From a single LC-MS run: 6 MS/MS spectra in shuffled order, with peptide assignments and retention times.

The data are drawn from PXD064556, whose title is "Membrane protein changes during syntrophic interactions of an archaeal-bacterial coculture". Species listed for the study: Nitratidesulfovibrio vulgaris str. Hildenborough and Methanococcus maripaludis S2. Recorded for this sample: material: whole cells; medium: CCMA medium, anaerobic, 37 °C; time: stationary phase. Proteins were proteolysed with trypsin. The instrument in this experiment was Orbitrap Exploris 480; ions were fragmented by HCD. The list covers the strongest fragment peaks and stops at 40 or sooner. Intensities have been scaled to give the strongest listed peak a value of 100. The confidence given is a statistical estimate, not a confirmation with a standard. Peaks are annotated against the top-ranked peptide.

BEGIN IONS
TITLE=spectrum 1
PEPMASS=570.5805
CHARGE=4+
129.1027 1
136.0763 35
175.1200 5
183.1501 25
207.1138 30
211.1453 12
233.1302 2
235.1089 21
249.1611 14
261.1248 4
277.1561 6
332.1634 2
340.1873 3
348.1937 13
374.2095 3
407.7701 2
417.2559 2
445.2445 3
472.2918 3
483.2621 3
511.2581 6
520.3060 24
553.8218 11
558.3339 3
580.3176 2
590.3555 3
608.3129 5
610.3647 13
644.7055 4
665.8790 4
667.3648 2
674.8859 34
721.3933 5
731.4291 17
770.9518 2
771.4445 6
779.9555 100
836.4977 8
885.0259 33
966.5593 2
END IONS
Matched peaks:
- 175.1200: y1 +R
- 407.7701: y6^2
- 472.2918: y7^2 +E
- 553.8218: y8^2 +Y
- 610.3647: y9^2 +L
- 674.8859: y10^2 +E
- 731.4291: y11^2 +I
- 779.9555: y12^2 +P
- 520.3060: y12^3
- 836.4977: y13^2 +L
- 885.0259: y14^2 +P
- 590.3555: y14^3
- 966.5593: y15^2 +Y
- 644.7055: y15^3
- 235.1089: b2 +AY
- 348.1937: b3 +L
- 511.2581: b4 +Y
- 608.3129: b5 +P
- 721.3933: b6 +L
- 665.8790: y10-H2O^2
- 770.9518: y12-H2O^2
- 771.4445: y12-NH3^2
- 207.1138: a2
- 483.2621: a4
- 580.3176: a5
- 183.1501: PL-CO internal
- 211.1453: PL internal
- 233.1302: YP-CO internal
- 249.1611: YL-CO internal
- 261.1248: YP internal
- 277.1561: YL internal
- 340.1873: PIE internal
- 374.2095: LYP internal
- 136.0763: immonium Y
Candidates:
1) AYLYPLPIELYEELKIRR (near certain)
Eluted at 43.8 min

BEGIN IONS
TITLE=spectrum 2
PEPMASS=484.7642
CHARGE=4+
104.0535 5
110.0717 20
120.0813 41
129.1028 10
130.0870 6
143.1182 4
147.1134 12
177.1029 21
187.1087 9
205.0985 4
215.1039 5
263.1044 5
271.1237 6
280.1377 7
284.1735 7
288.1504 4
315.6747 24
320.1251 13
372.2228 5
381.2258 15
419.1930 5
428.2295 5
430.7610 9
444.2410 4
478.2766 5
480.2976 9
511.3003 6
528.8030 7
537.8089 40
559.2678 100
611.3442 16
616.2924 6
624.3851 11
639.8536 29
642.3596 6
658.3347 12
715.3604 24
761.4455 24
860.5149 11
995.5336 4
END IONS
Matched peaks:
- 147.1134: y1 +K
- 284.1735: y2 +H
- 511.3003: y4 +NL
- 624.3851: y5 +L
- 761.4455: y6 +H
- 381.2258: y6^2
- 860.5149: y7 +V
- 430.7610: y7^2
- 480.2976: y8^2 +V
- 537.8089: y9^2 +D
- 611.3442: y10^2 +F
- 639.8536: y11^2 +G
- 288.1504: b2 +MR
- 444.2410: b4 +VG
- 559.2678: b5 +D
- 280.1377: b5^2
- 658.3347: b6 +V
- 715.3604: b7 +G
- 129.1028: y1-H2O
- 130.0870: y1-NH3
- 528.8030: y9-H2O^2
- 271.1237: b2-NH3
- 177.1029: GF-CO internal
- 187.1087: DV-CO internal
- 205.0985: GF internal
- 215.1039: DV internal
- 263.1044: FD internal
- 320.1251: GFD internal
- 419.1930: DVGF internal
- 428.2295: RVGD internal
- 478.2766: HLNL internal
- 104.0535: immonium M
- 110.0717: immonium H
- 120.0813: immonium F
Candidates:
1) MRVGDVGFDVVHLNLHK (near certain)
Eluted at 28.8 min

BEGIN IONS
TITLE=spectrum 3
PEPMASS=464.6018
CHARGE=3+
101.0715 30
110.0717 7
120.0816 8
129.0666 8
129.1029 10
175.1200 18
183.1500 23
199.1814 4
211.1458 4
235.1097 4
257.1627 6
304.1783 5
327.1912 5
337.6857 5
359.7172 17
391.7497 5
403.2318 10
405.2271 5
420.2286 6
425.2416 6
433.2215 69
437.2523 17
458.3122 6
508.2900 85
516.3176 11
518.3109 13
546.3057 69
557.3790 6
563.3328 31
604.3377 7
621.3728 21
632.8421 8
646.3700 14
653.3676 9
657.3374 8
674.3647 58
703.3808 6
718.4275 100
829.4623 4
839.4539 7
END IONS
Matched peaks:
- 175.1200: y1 +R
- 437.2523: y3 +YV
- 508.2900: y4 +A
- 621.3728: y5 +I
- 718.4275: y6 +P
- 359.7172: y6^2
- 304.1783: b2 +RF
- 433.2215: b3 +E
- 546.3057: b4 +I
- 674.3647: b5 +Q
- 337.6857: b5^2
- 257.1627: y2-NH3
- 420.2286: y3-NH3
- 829.4623: y7-NH3
- 657.3374: b5-NH3
- 405.2271: a3
- 518.3109: a4
- 646.3700: a5
- 183.1500: PI-CO internal
- 211.1458: PI internal
- 235.1097: AY internal
- 101.0715: immonium Q
- 120.0816: immonium F
Candidates:
1) RFEIQPIAYVR (near certain)
Eluted at 28.3 min

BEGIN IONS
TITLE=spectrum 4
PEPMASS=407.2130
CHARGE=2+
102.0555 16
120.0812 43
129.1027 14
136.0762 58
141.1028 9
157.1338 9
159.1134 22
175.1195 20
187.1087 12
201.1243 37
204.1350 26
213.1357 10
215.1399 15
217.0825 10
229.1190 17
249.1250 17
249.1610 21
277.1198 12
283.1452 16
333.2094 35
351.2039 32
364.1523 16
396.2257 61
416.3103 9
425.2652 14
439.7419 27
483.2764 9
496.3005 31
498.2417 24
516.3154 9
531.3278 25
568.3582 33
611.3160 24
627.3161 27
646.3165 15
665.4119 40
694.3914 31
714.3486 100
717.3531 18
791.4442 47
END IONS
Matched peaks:
- 204.1350: y2 +GK
- 351.2039: y3 +F
- 627.3161: y5 +EF
- 714.3486: y6 +S
- 187.1087: b2 +VS
- 129.1027: y1-H2O
- 159.1134: a2
- 364.1523: SEF internal
- 102.0555: immonium E
- 120.0812: immonium F
Candidates:
1) VSEFFGK (very likely)
Eluted at 21.0 min

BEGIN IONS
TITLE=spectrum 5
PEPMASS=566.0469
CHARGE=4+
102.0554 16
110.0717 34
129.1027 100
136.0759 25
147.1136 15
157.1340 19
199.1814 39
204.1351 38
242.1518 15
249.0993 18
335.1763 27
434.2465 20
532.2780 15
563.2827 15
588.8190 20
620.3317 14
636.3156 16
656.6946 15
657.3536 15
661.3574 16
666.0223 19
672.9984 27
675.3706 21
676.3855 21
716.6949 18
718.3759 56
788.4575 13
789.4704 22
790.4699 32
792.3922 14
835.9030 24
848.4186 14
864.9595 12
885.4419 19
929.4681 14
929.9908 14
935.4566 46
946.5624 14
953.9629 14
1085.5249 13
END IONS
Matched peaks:
- 147.1136: y1 +K
- 204.1351: y2 +G
- 335.1763: y3 +M
- 434.2465: y4 +V
- 563.2827: y5 +E
- 848.4186: y8 +GEV
- 935.4566: y9 +S
- 532.2780: y10^2 +K
- 588.8190: y11^2 +L
- 792.3922: y14^2 +YED
- 835.9030: y15^2 +S
- 885.4419: y16^2 +V
- 953.9629: y17^2 +H
- 636.3156: y17^3
- 716.6949: y19^3 +IQ
- 1085.5249: b9
- 129.1027: y1-H2O
- 661.3574: b6-NH3
- 199.1814: a2
- 242.1518: IQ internal
- 102.0554: immonium E
- 110.0717: immonium H
- 136.0759: immonium Y
Candidates:
1) IIQHVSYEDLKSGEVEVMGK (near certain)
Eluted at 25.6 min

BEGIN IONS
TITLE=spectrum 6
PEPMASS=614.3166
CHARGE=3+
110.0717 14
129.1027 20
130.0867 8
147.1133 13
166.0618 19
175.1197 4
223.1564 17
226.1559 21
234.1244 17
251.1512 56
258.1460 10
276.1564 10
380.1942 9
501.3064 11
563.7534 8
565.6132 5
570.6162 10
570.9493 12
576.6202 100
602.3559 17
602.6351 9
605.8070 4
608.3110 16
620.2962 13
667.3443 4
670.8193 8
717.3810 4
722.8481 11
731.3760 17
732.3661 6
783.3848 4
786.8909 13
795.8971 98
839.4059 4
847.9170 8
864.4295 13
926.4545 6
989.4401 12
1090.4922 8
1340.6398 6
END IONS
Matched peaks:
- 147.1133: y1 +K
- 276.1564: y2 +E
- 501.3064: y4 +PK
- 602.3559: y5 +T
- 717.3810: y6 +D
- 667.3443: y11^2
- 731.3760: y12^2 +Q
- 795.8971: y13^2 +E
- 864.4295: y14^2 +H
- 576.6202: y14^3
- 251.1512: b2 +LH
- 380.1942: b3 +E
- 620.2962: b10^2
- 1340.6398: b11 +T
- 670.8193: b11^2
- 847.9170: b14^2 +PKE
- 129.1027: y1-H2O
- 130.0867: y1-NH3
- 258.1460: y2-H2O
- 786.8909: y13-H2O^2
- 839.4059: b14-NH3^2
- 223.1564: a2
- 608.3110: parent-H2O^3
- 226.1559: PK internal
- 110.0717: immonium H
Candidates:
1) LHEQLRESMDTPKEK (near certain)
Eluted at 10.1 min